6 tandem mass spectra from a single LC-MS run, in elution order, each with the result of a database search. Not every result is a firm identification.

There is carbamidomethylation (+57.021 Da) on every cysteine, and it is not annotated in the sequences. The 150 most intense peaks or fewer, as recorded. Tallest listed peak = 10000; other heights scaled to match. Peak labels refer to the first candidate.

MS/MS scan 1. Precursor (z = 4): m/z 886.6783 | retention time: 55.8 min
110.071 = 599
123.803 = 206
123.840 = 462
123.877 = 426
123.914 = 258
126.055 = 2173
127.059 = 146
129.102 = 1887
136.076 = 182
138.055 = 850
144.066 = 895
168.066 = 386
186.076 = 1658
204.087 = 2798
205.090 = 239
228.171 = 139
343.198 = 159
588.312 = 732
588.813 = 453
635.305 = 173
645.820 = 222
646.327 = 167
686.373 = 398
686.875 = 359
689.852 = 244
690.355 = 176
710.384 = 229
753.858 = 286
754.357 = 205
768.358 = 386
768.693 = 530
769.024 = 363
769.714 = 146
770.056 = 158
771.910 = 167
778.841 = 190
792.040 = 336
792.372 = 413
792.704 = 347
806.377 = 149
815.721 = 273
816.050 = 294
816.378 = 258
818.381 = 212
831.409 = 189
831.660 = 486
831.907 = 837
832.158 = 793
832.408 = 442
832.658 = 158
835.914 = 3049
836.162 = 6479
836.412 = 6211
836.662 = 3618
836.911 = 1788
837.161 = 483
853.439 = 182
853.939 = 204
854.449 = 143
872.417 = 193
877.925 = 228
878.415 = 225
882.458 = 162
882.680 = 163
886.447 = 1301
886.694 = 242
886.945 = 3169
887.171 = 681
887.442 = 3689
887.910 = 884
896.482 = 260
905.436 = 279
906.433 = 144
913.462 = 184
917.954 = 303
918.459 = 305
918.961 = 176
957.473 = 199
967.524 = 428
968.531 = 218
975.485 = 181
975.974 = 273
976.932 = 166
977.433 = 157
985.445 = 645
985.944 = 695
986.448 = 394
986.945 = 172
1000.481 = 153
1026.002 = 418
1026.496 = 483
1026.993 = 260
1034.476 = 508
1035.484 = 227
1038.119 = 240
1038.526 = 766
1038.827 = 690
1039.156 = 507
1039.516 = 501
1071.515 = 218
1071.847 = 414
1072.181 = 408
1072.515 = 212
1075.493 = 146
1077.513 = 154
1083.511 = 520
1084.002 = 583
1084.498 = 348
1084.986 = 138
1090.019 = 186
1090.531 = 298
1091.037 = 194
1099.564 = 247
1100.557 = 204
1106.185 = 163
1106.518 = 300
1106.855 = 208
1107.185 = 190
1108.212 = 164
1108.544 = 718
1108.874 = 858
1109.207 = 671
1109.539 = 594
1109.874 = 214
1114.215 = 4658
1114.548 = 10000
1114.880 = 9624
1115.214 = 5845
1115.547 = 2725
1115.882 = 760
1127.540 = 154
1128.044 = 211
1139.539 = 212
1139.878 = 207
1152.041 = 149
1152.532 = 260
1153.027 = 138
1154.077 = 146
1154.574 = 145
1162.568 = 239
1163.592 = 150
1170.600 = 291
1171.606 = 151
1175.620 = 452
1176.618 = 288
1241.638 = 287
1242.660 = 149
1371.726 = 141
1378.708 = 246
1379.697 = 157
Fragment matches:
m/z 710.384: y6
m/z 896.482: y8 +SV
m/z 967.524: y9 +A
m/z 1175.620: y11 +HA
m/z 588.312: y11(2+)
m/z 1371.726: y13 +PV
m/z 686.373: y13(2+)
m/z 771.910: y15(2+) +GN
m/z 853.439: y16(2+) +Y
m/z 917.954: y17(2+) +E
m/z 975.485: y18(2+) +D
m/z 1026.002: y19(2+) +T
m/z 1090.019: y20(2+) +Q
m/z 1154.077: y21(2+) +K
m/z 769.714: y21(3+)
m/z 1071.515: y29(3+)
m/z 228.171: b2 +KV
m/z 343.198: b3 +D
m/z 635.305: b5 +EY
m/z 806.377: b7 +GN
m/z 905.436: b8 +V
m/z 1034.476: b9 +E
m/z 1162.568: b10 +K
m/z 645.820: b11(2+) +Q
m/z 753.858: b13(2+) +TD
m/z 818.381: b14(2+) +E
m/z 985.445: b17(2+) +YGN
m/z 1083.511: b19(2+) +PV
m/z 1152.041: b20(2+) +H
m/z 768.358: b20(3+)
m/z 792.040: b21(3+) +A
m/z 815.721: b22(3+) +A
m/z 976.932: b17-17(2+)
m/z 138.055: HexNAc fragment oxonium
m/z 144.066: HexNAc fragment oxonium
m/z 168.066: HexNAc-2H2O oxonium
m/z 186.076: HexNAc-H2O oxonium
m/z 204.087: HexNAc oxonium
m/z 835.914: Y0(4+)
m/z 1114.215: Y0(3+)
m/z 110.071: imm(H)
m/z 136.076: imm(Y)
m/z 205.090: HexNAc oxonium+i
m/z 588.813: y11(2+)+i
m/z 646.327: b11(2+)+i
m/z 686.875: y13(2+)+i
m/z 754.357: b13(2+)+i
m/z 768.693: b20(3+)+i
m/z 769.024: b20(3+)+2i
m/z 792.372: b21(3+)+i
m/z 792.704: b21(3+)+2i
m/z 816.050: b22(3+)+i
m/z 816.378: b22(3+)+2i
m/z 836.162: Y0(4+)+i
m/z 836.412: Y0(4+)+2i
m/z 836.662: Y0(4+)+3i
m/z 853.939: y16(2+)+i
m/z 906.433: b8+i
m/z 918.459: y17(2+)+i
m/z 918.961: y17(2+)+2i
m/z 968.531: y9+i
m/z 977.433: b17-17(2+)+i
m/z 985.944: b17(2+)+i
m/z 986.448: b17(2+)+2i
m/z 986.945: b17(2+)+3i
m/z 1026.496: y19(2+)+i
m/z 1026.993: y19(2+)+2i
m/z 1035.484: b9+i
m/z 1071.847: y29(3+)+i
m/z 1072.181: y29(3+)+2i
m/z 1072.515: y29(3+)+3i
m/z 1114.548: Y0(3+)+i
m/z 1114.880: Y0(3+)+2i
m/z 1115.214: Y0(3+)+3i
m/z 1152.532: b20(2+)+i
m/z 1153.027: b20(2+)+2i
m/z 1154.574: y21(2+)+i
m/z 1176.618: y11+i
Candidates, best first:
1) KVDEYGNVEKQTDEYGNPVHAASVTYVATR, carrying O-linked sugar of composition HexNAc1 (+203.079 Da) at an undetermined site, 0.90

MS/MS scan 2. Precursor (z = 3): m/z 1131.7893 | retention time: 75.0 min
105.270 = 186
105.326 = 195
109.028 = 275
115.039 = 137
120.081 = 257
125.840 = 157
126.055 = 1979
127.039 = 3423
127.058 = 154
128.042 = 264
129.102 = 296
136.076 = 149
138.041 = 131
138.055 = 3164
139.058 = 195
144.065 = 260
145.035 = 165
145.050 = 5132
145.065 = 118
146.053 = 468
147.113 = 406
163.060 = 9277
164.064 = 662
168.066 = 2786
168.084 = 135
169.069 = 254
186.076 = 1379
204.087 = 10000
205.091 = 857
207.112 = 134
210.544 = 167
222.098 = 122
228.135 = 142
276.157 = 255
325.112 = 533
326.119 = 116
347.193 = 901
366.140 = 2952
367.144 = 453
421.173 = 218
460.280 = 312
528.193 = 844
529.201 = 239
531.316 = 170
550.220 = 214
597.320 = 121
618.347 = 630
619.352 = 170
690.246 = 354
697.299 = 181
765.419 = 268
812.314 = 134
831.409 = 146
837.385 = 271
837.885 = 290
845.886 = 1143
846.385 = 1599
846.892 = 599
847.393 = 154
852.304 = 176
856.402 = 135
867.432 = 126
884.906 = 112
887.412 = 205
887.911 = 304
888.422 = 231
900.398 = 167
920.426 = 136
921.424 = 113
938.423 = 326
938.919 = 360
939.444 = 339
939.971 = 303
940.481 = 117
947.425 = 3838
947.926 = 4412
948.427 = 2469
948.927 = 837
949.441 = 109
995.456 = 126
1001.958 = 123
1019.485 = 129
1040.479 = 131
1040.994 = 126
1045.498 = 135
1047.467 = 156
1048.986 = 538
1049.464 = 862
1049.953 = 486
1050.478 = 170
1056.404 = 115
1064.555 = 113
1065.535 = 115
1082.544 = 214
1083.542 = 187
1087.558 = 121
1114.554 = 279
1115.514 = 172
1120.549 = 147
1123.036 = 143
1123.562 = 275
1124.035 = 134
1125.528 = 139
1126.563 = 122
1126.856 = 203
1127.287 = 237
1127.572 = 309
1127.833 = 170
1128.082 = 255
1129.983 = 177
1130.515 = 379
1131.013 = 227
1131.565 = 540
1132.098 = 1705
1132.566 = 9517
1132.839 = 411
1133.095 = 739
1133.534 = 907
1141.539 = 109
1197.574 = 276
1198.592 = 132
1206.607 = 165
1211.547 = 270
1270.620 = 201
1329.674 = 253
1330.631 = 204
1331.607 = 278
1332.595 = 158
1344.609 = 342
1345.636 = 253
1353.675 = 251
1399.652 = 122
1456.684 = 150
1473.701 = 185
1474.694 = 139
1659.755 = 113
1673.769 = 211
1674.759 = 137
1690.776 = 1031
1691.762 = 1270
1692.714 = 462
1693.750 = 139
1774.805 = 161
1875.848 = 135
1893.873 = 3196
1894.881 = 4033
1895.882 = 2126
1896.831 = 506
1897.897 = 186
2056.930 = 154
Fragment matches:
m/z 147.113: y1 +K
m/z 276.157: y2 +E
m/z 347.193: y3 +A
m/z 460.280: y4 +L
m/z 531.316: y5 +A
m/z 618.347: y6 +S
m/z 765.419: y7 +F
m/z 1270.620: y11
m/z 1399.652: y12 +E
m/z 1456.684: y13 +G
m/z 421.173: b4
m/z 550.220: b5 +E
m/z 812.314: b7 +FD
m/z 129.102: y1-18
m/z 1123.562: y10-18
m/z 207.112: a2
m/z 138.055: HexNAc fragment oxonium
m/z 144.065: HexNAc fragment oxonium
m/z 168.066: HexNAc-2H2O oxonium
m/z 186.076: HexNAc-H2O oxonium
m/z 204.087: HexNAc oxonium
m/z 366.140: HexHexNAc oxonium
m/z 528.193: Hex2HexNAc oxonium
m/z 845.886: Y0(2+)
m/z 947.425: Y1(2+)
m/z 1129.983: Y3(2+)
m/z 1690.776: Y0
m/z 1893.873: Y1
m/z 120.081: imm(F)
m/z 139.058: HexNAc fragment oxonium+i
m/z 169.069: HexNAc-2H2O oxonium+i
m/z 205.091: HexNAc oxonium+i
m/z 367.144: HexHexNAc oxonium+i
m/z 529.201: Hex2HexNAc oxonium+i
m/z 619.352: y6+i
m/z 846.385: Y0(2+)+i
m/z 846.892: Y0(2+)+2i
m/z 847.393: Y0(2+)+3i
m/z 947.926: Y1(2+)+i
m/z 948.427: Y1(2+)+2i
m/z 948.927: Y1(2+)+3i
m/z 1894.881: Y1+i
m/z 1895.882: Y1+2i
Candidates, best first:
1) FSGEEFDN(+1702.58)FSALAEK, 0.90
Precursor error: +3.7 ppm; Bond coverage: 12 of 14

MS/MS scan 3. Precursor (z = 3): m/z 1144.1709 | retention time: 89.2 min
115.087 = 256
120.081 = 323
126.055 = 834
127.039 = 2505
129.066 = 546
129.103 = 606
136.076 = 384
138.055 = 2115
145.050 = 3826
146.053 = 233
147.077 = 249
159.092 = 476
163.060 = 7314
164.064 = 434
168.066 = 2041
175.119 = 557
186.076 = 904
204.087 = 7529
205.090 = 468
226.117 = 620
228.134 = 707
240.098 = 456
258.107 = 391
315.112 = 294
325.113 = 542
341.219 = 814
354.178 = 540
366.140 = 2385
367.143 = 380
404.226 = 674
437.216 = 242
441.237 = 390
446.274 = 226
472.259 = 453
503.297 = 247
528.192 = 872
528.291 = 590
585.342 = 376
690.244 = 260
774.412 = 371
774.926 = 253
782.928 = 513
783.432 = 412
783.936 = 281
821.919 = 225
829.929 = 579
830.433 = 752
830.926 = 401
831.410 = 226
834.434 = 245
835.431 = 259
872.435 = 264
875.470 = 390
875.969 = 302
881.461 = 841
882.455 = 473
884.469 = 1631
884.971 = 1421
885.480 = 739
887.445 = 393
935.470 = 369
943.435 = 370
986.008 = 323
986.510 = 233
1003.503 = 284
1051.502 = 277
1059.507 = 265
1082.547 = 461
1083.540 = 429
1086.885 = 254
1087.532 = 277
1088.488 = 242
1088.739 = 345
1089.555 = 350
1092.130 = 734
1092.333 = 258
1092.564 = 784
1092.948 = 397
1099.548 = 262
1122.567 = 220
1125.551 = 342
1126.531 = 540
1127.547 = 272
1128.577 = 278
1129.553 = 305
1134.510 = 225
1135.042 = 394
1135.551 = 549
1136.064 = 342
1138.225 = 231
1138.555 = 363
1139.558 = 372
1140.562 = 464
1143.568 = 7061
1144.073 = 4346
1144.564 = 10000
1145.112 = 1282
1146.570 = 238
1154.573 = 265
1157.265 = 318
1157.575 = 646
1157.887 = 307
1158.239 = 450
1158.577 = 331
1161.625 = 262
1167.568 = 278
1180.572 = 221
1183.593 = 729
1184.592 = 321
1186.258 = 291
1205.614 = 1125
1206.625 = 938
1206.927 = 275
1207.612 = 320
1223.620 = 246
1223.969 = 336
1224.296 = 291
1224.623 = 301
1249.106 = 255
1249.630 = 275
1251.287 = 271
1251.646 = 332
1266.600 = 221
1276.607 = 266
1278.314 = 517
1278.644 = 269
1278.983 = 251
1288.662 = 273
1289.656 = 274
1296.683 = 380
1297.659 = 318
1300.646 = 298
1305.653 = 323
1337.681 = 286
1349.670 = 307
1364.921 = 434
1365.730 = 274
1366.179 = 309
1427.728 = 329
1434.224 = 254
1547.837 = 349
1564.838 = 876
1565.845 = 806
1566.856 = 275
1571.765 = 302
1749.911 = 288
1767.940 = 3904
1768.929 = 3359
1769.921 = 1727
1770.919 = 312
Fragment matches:
m/z 175.119: y1 +R
m/z 404.226: y3 +TQ
m/z 228.134: b2 +LN
m/z 341.219: b3 +L
m/z 472.259: b4 +M
m/z 585.342: b5 +L
m/z 1161.625: b10
m/z 1207.612: y10-17
m/z 138.055: HexNAc fragment oxonium
m/z 168.066: HexNAc-2H2O oxonium
m/z 186.076: HexNAc-H2O oxonium
m/z 204.087: HexNAc oxonium
m/z 366.140: HexHexNAc oxonium
m/z 528.192: Hex2HexNAc oxonium
m/z 782.928: Y0(2+)
m/z 884.469: Y1(2+)
m/z 986.008: Y2(2+)
m/z 1564.838: Y0
m/z 1767.940: Y1
m/z 120.081: imm(F)
m/z 205.090: HexNAc oxonium+i
m/z 367.143: HexHexNAc oxonium+i
m/z 783.432: Y0(2+)+i
m/z 783.936: Y0(2+)+2i
m/z 884.971: Y1(2+)+i
m/z 885.480: Y1(2+)+2i
m/z 986.510: Y2(2+)+i
m/z 1565.845: Y0+i
m/z 1566.856: Y0+2i
m/z 1768.929: Y1+i
m/z 1769.921: Y1+2i
m/z 1770.919: Y1+3i
Candidates, best first:
1) LNLMLTFTN(+1864.63)ITQR as its M+1 isotope, 0.90
Bond coverage: 6 of 12

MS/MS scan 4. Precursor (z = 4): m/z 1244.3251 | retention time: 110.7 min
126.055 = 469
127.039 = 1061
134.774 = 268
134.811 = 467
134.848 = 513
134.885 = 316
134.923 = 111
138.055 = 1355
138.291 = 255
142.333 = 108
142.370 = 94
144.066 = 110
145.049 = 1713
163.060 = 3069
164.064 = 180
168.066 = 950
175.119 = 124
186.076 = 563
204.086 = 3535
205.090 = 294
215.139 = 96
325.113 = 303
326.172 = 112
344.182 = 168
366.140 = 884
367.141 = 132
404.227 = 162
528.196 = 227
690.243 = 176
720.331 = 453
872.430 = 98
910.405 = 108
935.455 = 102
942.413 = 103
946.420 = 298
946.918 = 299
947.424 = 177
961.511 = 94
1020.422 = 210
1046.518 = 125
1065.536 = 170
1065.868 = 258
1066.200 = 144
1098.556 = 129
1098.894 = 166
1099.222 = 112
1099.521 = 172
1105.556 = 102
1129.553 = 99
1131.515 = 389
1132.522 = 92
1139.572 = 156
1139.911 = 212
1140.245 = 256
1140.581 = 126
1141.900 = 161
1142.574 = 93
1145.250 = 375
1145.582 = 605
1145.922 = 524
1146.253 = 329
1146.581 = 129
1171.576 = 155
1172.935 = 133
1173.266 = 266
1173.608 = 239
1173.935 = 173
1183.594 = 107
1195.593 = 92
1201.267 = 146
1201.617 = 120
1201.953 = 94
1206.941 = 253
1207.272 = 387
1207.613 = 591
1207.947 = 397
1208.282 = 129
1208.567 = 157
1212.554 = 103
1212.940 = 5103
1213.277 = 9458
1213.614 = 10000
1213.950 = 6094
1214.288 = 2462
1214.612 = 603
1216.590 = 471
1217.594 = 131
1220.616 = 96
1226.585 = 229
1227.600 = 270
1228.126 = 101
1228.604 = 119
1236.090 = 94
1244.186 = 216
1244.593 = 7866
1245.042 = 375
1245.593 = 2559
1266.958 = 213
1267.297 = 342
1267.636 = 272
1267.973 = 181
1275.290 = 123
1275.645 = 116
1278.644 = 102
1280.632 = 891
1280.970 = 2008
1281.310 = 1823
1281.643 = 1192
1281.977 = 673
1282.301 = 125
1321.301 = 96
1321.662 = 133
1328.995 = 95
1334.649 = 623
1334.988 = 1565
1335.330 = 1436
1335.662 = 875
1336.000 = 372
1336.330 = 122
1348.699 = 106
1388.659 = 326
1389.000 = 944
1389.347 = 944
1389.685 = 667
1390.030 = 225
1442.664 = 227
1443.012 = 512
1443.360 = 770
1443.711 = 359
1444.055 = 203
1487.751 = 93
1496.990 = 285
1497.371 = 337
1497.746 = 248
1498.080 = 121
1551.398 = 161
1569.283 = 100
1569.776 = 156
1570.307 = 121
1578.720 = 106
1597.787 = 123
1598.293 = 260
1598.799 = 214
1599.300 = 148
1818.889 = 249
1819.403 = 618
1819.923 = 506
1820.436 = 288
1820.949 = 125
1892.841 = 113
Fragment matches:
m/z 175.119: y1 +R
m/z 404.227: y3 +TQ
m/z 215.139: b2 +LT
m/z 344.182: b3 +E
m/z 942.413: b9
m/z 935.455: b16(2+)
m/z 1105.556: b19(2+) +LNL
m/z 1487.751: y25-17(2+)
m/z 326.172: b3-18
m/z 138.055: HexNAc fragment oxonium
m/z 144.066: HexNAc fragment oxonium
m/z 168.066: HexNAc-2H2O oxonium
m/z 186.076: HexNAc-H2O oxonium
m/z 204.086: HexNAc oxonium
m/z 366.140: HexHexNAc oxonium
m/z 528.196: Hex2HexNAc oxonium
m/z 1145.250: Y0(3+)
m/z 1212.940: Y1(3+)
m/z 1280.632: Y2(3+)
m/z 1334.649: Y3(3+)
m/z 1388.659: Y4(3+)
m/z 205.090: HexNAc oxonium+i
m/z 367.141: HexHexNAc oxonium+i
m/z 1145.582: Y0(3+)+i
m/z 1145.922: Y0(3+)+2i
m/z 1146.253: Y0(3+)+3i
m/z 1213.277: Y1(3+)+i
m/z 1213.614: Y1(3+)+2i
m/z 1213.950: Y1(3+)+3i
m/z 1280.970: Y2(3+)+i
m/z 1281.310: Y2(3+)+2i
m/z 1281.643: Y2(3+)+3i
m/z 1334.988: Y3(3+)+i
m/z 1335.330: Y3(3+)+2i
m/z 1335.662: Y3(3+)+3i
m/z 1389.000: Y4(3+)+i
Candidates, best first:
1) LTEVGPDDDEKSWLQRLNLMLTFTN(+1540.53)ITQR, 0.90
Precursor error: +1.6 ppm; Bond coverage: 7 of 28

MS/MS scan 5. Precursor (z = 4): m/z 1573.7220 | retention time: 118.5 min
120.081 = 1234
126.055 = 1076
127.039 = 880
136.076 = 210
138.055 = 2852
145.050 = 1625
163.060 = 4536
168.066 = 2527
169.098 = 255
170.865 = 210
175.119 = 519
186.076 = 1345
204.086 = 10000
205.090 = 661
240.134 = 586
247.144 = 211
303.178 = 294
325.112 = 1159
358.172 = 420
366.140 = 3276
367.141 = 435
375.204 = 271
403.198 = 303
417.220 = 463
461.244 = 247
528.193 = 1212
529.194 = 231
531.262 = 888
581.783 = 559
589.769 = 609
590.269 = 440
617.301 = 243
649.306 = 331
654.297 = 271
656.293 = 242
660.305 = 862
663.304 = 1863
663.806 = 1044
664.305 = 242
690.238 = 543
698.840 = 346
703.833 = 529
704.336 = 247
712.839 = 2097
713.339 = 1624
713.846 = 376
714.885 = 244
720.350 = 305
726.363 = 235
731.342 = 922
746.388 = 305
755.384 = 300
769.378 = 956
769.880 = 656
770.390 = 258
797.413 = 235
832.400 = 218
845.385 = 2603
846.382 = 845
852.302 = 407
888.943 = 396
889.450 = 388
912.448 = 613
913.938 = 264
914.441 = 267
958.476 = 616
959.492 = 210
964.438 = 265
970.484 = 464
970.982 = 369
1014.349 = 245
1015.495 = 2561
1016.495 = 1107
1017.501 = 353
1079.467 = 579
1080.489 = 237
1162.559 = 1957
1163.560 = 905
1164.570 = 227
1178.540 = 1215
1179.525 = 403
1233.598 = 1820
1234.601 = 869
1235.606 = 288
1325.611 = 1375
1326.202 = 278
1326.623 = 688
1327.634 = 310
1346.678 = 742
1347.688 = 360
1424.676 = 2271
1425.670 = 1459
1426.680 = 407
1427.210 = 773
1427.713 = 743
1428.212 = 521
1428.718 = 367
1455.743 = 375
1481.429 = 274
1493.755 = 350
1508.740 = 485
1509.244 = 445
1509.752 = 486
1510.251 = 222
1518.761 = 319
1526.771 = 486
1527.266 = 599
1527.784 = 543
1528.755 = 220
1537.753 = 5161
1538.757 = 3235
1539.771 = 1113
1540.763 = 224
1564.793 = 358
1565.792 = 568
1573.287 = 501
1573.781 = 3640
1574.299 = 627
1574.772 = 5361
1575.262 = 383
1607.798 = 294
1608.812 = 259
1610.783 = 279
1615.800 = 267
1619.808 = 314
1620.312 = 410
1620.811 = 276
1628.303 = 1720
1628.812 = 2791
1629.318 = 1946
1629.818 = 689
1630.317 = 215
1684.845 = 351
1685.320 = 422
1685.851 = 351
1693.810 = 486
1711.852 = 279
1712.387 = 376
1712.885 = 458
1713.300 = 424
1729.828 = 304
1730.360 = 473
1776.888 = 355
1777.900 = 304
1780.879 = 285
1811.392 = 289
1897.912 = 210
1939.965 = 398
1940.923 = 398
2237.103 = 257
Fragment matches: no assignments
Candidates, best first: unassigned

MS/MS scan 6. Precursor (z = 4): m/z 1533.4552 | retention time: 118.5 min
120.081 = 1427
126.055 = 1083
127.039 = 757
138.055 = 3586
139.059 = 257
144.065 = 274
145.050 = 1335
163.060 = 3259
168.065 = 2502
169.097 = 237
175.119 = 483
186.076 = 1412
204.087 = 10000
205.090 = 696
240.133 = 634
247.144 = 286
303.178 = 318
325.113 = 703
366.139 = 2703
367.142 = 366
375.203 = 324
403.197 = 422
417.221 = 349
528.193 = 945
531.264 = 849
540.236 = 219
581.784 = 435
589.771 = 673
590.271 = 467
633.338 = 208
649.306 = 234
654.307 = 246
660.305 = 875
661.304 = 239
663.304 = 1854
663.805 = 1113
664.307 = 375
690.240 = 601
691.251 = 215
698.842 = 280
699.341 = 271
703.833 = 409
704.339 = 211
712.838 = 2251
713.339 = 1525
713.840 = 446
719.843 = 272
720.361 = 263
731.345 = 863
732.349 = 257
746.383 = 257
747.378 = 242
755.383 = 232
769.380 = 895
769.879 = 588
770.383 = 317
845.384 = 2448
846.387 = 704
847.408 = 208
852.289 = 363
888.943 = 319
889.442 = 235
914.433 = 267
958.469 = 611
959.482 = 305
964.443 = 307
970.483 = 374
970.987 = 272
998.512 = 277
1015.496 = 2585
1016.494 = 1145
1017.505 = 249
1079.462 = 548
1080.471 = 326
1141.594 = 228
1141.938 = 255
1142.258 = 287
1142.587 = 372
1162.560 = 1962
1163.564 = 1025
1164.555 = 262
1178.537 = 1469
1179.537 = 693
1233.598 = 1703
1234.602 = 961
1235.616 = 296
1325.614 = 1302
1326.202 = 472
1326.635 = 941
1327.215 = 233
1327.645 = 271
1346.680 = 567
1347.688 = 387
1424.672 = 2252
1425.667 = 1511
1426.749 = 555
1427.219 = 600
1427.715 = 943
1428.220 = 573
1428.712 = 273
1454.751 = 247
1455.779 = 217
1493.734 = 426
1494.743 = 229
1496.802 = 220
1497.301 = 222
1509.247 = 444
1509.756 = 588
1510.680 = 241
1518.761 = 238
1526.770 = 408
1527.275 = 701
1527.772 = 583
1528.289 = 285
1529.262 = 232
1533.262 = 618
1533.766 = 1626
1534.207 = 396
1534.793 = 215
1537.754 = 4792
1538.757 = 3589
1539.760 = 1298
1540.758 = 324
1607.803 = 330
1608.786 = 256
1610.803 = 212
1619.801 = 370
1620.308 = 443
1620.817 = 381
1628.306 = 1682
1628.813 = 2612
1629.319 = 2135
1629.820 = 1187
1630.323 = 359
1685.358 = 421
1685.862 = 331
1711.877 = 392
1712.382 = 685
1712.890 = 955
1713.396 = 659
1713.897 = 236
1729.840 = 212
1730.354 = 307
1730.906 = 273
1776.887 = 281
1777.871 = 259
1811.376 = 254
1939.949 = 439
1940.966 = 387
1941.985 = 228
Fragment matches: no assignments
Candidates, best first: no confident match

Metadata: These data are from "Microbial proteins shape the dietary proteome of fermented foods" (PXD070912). Experimental condition: material: tempeh; extract: SDS lysate, S-Trap tryptic peptides. Proteins were proteolysed with trypsin. The spectra come from Orbitrap Exploris 480, and fragmentation was by HCD.